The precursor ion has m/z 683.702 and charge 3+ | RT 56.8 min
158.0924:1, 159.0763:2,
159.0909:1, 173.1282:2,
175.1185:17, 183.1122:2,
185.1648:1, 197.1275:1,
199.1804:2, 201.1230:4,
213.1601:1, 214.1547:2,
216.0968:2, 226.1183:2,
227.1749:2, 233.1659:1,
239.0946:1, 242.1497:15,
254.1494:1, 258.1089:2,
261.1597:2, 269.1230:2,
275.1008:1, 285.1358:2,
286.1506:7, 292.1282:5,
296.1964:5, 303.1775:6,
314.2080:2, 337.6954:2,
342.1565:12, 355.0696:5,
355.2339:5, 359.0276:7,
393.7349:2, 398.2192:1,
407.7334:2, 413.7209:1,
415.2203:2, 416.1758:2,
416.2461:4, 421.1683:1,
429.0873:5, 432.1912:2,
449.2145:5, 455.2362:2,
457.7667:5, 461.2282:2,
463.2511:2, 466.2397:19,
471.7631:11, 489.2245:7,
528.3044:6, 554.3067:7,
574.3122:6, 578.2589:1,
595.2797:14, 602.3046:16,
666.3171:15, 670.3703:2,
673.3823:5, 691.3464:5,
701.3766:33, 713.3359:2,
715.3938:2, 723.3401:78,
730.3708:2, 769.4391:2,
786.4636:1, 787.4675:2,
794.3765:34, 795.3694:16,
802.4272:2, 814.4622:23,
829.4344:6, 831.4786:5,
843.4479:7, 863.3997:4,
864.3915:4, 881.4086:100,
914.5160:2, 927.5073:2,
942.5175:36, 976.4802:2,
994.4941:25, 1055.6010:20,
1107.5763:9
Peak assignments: 175.1185 y1 +R, 303.1775 y2 +Q, 466.2397 y3 +Y, 595.2797 y4 +E, 666.3171 y5 +A, 723.3401 y6 +G, 794.3765 y7 +A, 881.4086 y8 +S, 994.4941 y9 +L, 1107.5763 y10 +L, 342.1565 b3 +FGH, 489.2245 b4 +F, 602.3046 b5 +L, 701.3766 b6 +V, 814.4622 b7 +L, 407.7334 b7(2+), 942.5175 b8 +Q, 471.7631 b8(2+), 1055.6010 b9 +L, 528.3044 b9(2+), 158.0924 y1-17, 286.1506 y2-17, 449.2145 y3-17, 578.2589 y4-17, 863.3997 y8-18, 976.4802 y9-18, 715.3938 y13-18(2+), 463.2511 b8-17(2+), 461.2282 a4, 574.3122 a5, 673.3823 a6, 786.4636 a7, 159.0763 int SA, 173.1282 int LS-28, 183.1122 int LS-18, 185.1648 int LV-28, 199.1804 int LL-28, 201.1230 int LS, 213.1601 int LV, 214.1547 int LQ-28, 216.0968 int SAG, 227.1749 int LL, 233.1659 int FL-28, 242.1497 int LQ, 258.1089 int GAE, 261.1597 int FL, 285.1358 int HF, 292.1282 int YQ, 296.1964 int LLS-18, 314.2080 int LLS, 355.2339 int LQL, 398.2192 int HFL, 421.1683 int EYQ, 455.2362 int GHFL
Match: FGHFLVLQLLSAGAEYQR [confident, 99%]
Modifications: none | Formula: C96H145N25O25 | Calculated monoisotopic mass: 2048.0843 Da | Matched intensity: 84% | Measured neutral mass: 2048.084 Da | Residues the ladder does not order: F1-H3

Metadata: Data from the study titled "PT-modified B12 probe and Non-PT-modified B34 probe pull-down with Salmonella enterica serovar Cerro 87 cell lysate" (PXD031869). Organism of origin: Salmonella enterica subsp. enterica serovar Cerro. Streptavidin bead pull-down with biotinylated DNA probes, SDS-PAGE, in-gel trypsin digestion, Strata X desalting, nano-LC C18 (44 min gradient), Q Exactive HCD MS/MS, Mascot search. The sample: strain: Cerro 87; material: cell lysate pull-down; medium: LB; treatment: PT-modified DNA probe B12 pull-down. Digestion: trypsin. Acquisition was done on Q Exactive.